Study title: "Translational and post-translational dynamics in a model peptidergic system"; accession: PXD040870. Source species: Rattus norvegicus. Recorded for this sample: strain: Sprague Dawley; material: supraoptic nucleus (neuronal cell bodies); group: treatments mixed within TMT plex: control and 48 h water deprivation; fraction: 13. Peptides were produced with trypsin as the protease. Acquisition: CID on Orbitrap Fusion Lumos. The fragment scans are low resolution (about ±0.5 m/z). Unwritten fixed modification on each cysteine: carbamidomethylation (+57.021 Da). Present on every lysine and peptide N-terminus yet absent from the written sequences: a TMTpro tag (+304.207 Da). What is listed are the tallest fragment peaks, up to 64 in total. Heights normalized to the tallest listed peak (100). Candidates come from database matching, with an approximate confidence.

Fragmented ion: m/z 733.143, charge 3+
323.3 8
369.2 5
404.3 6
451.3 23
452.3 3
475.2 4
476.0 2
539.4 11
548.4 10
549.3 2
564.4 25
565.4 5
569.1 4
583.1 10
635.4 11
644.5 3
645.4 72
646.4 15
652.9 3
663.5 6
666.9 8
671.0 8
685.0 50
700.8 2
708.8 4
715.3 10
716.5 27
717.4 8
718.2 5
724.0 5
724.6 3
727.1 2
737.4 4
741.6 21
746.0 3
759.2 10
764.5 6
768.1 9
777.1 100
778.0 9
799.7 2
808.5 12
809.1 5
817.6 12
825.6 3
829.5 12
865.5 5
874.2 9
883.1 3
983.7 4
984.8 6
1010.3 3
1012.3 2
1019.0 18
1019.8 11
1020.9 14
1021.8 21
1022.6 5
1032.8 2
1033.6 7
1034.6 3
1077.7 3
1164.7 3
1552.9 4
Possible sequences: {"KVLQSPATTVLK": 0.99}
Elemental formula: C82[13C]21H180N18[15N]6O26
Calculated monoisotopic mass: 2196.4027 Da
Matched intensity: 38%
Cleavages seen: 8 of 11
From protein: Polyribonucleotide nucleotidyltransferase 1, mitochondrial (Pnpt1, G3V6G7)
Protein positions: 750-761
Measured neutral mass: 2196.407 Da
Order not shown by the fragments: V2-Q4, P6-A7
What each peak is: 645.4 -> y3-H2O | 564.4 -> y2 | 451.3 -> y1 | 646.4 -> y3-H2O 13C | 817.6 -> b10²⁺ | 808.5 -> b10-H2O²⁺ or a2 | 539.4 -> b4²⁺ | 583.1 -> b5²⁺ | 759.2 -> b9-H2O²⁺ | 874.2 -> b11²⁺ | 768.1 -> b9²⁺ | 666.9 -> b7²⁺ | 1033.6 -> y7 | 663.5 -> y3 | 764.5 -> y4 | 565.4 -> y2 13C | 369.2 -> b1²⁺ | 865.5 -> y5 | 737.4 -> b1 | 452.3 -> y1 13C | 1164.7 -> b5 | 1077.7 -> b4 | 1034.6 -> y7 13C